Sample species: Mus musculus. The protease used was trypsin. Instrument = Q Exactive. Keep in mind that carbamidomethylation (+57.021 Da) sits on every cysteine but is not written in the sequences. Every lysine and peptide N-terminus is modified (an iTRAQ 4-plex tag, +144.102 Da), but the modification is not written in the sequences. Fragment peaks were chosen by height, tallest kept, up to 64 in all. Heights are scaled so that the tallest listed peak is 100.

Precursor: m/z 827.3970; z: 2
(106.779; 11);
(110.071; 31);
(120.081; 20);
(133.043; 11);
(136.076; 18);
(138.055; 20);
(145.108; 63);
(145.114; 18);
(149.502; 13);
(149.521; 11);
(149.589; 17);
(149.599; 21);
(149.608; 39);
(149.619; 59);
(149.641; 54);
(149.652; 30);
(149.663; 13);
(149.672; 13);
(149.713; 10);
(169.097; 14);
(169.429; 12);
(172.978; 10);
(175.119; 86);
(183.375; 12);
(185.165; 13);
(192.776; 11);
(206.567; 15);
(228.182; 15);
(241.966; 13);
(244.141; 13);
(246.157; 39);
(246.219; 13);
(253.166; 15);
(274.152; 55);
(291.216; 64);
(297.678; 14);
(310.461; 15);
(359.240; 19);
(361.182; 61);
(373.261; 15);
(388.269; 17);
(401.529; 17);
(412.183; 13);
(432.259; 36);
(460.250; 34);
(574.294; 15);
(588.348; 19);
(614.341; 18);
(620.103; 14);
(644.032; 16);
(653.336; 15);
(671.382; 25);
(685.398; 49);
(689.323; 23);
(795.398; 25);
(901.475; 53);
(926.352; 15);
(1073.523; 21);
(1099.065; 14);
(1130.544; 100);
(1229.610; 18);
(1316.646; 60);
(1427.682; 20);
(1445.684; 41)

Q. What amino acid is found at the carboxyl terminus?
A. It is arginine (R).

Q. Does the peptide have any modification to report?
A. Yes, modified as follows: oxidation on M10.

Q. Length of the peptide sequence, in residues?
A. It contains 15 residues.

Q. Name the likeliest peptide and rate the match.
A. ESVGGDTEAM(+15.99)ASALR (99%)

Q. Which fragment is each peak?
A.
145.11  cleaved tag
175.12  y(1)
246.16  a(1)
274.15  b(1)
359.24  y(3)
361.18  b(2)
432.26  a(3)
460.25  b(3)
574.29  b(5)
671.38  y(7)-CH4SO
689.32  b(6)
795.40  precursor-CH4SO++
901.48  y(9)-CH4SO
1073.52  y(11)-CH4SO
1130.54  y(12)-CH4SO
1229.61  y(13)-CH4SO
1316.65  y(14)-CH4SO